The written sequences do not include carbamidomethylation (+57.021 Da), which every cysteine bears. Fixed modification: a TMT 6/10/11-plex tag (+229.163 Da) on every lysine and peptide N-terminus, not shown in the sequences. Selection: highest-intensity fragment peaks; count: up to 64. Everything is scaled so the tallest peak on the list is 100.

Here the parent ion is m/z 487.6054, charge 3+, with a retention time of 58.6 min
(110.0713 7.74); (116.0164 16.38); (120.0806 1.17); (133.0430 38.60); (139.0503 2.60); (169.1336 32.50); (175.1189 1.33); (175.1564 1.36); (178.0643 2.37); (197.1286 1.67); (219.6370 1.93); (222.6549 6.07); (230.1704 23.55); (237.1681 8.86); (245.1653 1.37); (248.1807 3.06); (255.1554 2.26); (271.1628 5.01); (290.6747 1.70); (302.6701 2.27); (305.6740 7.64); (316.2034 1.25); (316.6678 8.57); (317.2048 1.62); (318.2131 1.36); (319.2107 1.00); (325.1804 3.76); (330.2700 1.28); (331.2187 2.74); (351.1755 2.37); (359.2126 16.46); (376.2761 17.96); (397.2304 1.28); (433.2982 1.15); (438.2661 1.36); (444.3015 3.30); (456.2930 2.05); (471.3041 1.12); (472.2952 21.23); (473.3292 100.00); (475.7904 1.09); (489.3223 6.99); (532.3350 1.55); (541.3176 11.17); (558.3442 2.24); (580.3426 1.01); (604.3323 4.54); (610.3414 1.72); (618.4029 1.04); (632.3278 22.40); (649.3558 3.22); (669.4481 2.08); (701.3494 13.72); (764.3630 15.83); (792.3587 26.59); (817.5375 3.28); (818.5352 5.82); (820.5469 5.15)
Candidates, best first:
1. EICCPVPK (99%)
Formula: C58[13C]8H111N13[15N]2O17S2
Share of listed intensity explained: 69%
Backbone bonds with an ion: 6 of 7
Peak assignments: 133.0430 = immonium C(cam), 169.1336 = int PV-CO, 197.1286 = int PV, 230.1704 = intact tag, 237.1681 = y2 2+, 331.2187 = a1, 359.2126 = b1, 376.2761 = y1, 444.3015 = a2, 472.2952 = b2, 473.3292 = y2, 604.3323 = a3, 632.3278 = b3, 669.4481 = y4, 764.3630 = a4, 792.3587 = b4

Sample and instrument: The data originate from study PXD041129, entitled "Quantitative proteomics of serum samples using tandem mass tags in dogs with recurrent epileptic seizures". Taxon: Canis lupus. Serum proteins reduced, alkylated, acetone precipitated, trypsin digested, TMT six-plex labeled, combined with internal standard pool; nanoLC C18 120 min gradient, Q Exactive Plus DDA Top8. Experimental condition: material: serum. The proteins underwent trypsin digestion.